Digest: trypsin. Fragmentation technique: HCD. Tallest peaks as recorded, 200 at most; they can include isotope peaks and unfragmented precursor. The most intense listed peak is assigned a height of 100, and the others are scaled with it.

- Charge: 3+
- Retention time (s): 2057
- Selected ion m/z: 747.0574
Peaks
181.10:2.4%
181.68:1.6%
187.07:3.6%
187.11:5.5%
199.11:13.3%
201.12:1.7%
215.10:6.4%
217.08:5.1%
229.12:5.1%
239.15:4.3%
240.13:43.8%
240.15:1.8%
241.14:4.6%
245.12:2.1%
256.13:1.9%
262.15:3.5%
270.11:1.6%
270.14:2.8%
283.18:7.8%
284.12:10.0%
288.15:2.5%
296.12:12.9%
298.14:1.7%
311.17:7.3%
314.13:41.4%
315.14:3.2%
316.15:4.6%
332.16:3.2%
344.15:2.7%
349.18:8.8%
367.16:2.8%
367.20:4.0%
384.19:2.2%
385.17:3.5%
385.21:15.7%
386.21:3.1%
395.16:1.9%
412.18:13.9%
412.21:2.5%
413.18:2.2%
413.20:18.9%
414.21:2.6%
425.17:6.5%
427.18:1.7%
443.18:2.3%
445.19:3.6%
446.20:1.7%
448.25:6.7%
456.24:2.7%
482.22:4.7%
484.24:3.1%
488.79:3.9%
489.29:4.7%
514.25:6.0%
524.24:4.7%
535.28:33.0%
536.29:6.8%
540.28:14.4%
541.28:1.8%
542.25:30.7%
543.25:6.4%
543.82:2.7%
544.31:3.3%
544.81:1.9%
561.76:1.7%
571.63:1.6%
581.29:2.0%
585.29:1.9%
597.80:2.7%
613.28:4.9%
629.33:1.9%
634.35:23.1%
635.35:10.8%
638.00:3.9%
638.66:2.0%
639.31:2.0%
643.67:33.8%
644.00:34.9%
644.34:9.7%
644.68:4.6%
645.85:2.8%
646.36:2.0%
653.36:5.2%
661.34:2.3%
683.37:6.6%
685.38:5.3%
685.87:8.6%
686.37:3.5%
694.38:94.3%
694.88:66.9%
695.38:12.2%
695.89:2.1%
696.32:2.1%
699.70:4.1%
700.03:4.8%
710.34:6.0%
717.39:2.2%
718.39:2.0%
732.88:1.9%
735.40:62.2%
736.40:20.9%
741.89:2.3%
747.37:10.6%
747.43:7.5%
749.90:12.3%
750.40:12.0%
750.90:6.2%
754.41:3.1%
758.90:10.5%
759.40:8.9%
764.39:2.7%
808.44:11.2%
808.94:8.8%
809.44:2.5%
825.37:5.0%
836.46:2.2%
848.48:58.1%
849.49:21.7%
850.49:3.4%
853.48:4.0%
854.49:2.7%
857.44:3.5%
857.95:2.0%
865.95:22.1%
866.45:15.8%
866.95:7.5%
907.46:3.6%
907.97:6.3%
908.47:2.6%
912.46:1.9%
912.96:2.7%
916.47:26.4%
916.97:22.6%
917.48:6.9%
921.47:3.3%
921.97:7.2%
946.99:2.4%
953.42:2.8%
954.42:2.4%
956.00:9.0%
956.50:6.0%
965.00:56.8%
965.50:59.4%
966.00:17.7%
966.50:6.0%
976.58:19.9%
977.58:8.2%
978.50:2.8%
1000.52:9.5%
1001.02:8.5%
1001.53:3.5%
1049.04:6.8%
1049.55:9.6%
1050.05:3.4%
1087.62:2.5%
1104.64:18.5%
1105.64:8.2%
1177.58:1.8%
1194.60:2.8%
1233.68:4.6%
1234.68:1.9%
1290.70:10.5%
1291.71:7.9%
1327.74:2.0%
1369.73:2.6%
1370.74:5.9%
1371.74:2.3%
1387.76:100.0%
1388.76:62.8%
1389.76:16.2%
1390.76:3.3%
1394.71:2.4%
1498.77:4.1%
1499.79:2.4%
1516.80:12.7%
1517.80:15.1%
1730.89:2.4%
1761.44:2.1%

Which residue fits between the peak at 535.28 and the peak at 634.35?
Gap 99.07: valine (V), residue mass 99.07.

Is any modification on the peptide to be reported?
Nope.

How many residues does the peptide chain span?
22 residues in total.

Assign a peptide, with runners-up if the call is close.
AAPAPTDVEPGEQKLTVSVSSR
Est. probability: 0.99
Other contenders: none

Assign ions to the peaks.
181.10 internal PT-H2O | 187.07 internal GE | 187.11 internal VS | 199.11 internal PT | 201.12 internal TV | 215.10 internal DV | 217.08 internal TD | 229.12 internal VE | 240.13 b3 | 241.14 b3 iso1 | 245.12 y2-NH3 | 262.15 y2 | 270.14 internal APT | 283.18 a4 | 284.12 internal EPG | 288.15 internal TVS | 296.12 internal PTD-H2O | 298.14 internal TDV-H2O | 311.17 b4 | 314.13 internal PTD | 315.14 internal PTD iso1 | 316.15 internal TDV | 332.16 y3-NH3 | 344.15 internal DVE | 349.18 y3 | 367.20 internal PAPT | 385.17 internal APTD | 412.18 internal PGEQ | 413.20 internal PTDV | 414.21 internal PTDV iso1 | 445.19 internal TDVE | 448.25 y4 | 482.22 internal PAPTD | 488.79 y9^2 | 489.29 y9^2 iso1 | 535.28 y5 | 536.29 y5 iso1 | 540.28 internal PGEQK | 541.28 internal PGEQK iso1 | 542.25 internal PTDVE | 543.25 internal PTDVE iso1 | 543.82 y10-H2O^2 | 544.31 y10-NH3^2 | 544.81 y10-NH3^2 iso1 | 581.29 internal PAPTDV | 634.35 y6 | 635.35 y6 iso1 | 645.85 y12^2 | 646.36 y12^2 iso1 | 653.36 internal PGEQKL | 685.38 y13-H2O^2 | 685.87 y13-NH3^2 | 694.38 y13^2 | 694.88 y13^2 iso1 | 695.38 y13^2 iso2 | 695.89 y13^2 iso3 | 699.70 y20^3 | 700.03 y20^3 iso1 | 717.39 y7-H2O | 718.39 y7-H2O iso1 | 735.40 y7 | 736.40 y7 iso1 | 749.90 y14-H2O^2 | 750.40 y14-H2O^2 iso1 | 750.90 y14-H2O^2 iso2 | 758.90 y14^2 | 759.40 y14^2 iso1 | 808.44 y15^2 | 808.94 y15^2 iso1 | 809.44 y15^2 iso2 | 848.48 y8 | 849.49 y8 iso1 | 850.49 y8 iso2 | 857.44 y16-NH3^2 | 857.95 y16-NH3^2 iso1 | 865.95 y16^2 | 866.45 y16^2 iso1 | 866.95 y16^2 iso2 | 907.46 y17-H2O^2 | 907.97 y17-H2O^2 iso1 | 908.47 y17-H2O^2 iso2 | 916.47 y17^2 | 916.97 y17^2 iso1 | 917.48 y17^2 iso2 | 956.00 y18-H2O^2 | 956.50 y18-H2O^2 iso1 | 965.00 y18^2 | 965.50 y18^2 iso1 | 966.00 y18^2 iso2 | 966.50 y18^2 iso3 | 976.58 y9 | 977.58 y9 iso1 | 1000.52 y19^2 | 1001.02 y19^2 iso1 | 1001.53 y19^2 iso2 | 1049.04 y20^2 | 1049.55 y20^2 iso1 | 1050.05 y20^2 iso2 | 1104.64 y10 | 1105.64 y10 iso1 | 1233.68 y11 | 1234.68 y11 iso1 | 1290.70 y12 | 1291.71 y12 iso1 | 1369.73 y13-H2O | 1387.76 y13 | 1388.76 y13 iso1 | 1389.76 y13 iso2 | 1390.76 y13 iso3 | 1498.77 y14-H2O | 1516.80 y14 | 1517.80 y14 iso1 | 1730.89 y16